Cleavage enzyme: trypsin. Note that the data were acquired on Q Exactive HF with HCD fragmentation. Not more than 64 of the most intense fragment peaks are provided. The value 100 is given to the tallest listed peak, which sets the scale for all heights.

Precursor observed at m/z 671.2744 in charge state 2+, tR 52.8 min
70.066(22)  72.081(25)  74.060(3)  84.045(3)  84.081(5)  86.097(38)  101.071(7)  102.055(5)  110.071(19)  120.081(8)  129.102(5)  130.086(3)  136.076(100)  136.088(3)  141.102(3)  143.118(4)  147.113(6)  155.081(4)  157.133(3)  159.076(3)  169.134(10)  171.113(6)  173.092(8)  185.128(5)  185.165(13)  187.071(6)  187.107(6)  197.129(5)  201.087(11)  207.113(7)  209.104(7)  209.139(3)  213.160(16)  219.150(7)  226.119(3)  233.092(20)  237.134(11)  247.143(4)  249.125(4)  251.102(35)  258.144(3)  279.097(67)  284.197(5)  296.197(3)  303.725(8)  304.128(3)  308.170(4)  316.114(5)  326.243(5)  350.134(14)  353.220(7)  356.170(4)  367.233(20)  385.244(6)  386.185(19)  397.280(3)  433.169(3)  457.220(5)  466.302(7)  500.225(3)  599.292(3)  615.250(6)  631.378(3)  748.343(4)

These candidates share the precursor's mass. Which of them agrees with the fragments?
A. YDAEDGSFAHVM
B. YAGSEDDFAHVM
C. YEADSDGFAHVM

Candidate A. The number of matched b and y ions is 6 for A, 3 for B and 3 for C.

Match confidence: very strong, 99%
Fragment annotation:
- 72.081: immonium V
- 84.045: immonium E-H2O
- 102.055: immonium E
- 110.071: immonium H
- 120.081: immonium F
- 136.076: immonium Y
- 159.076: internal DA-CO
- 173.092: internal AE-CO
- 187.071: internal DA
- 201.087: internal AE
- 209.104: internal AH
- 209.139: internal HV-CO
- 237.134: internal HV
- 249.125: y2
- 251.102: a2
- 279.097: b2
- 308.170: internal AHV
- 316.114: internal DAE
- 350.134: b3
- 356.170: internal FAH
- 386.185: y3
- 457.220: y4
- 748.343: y7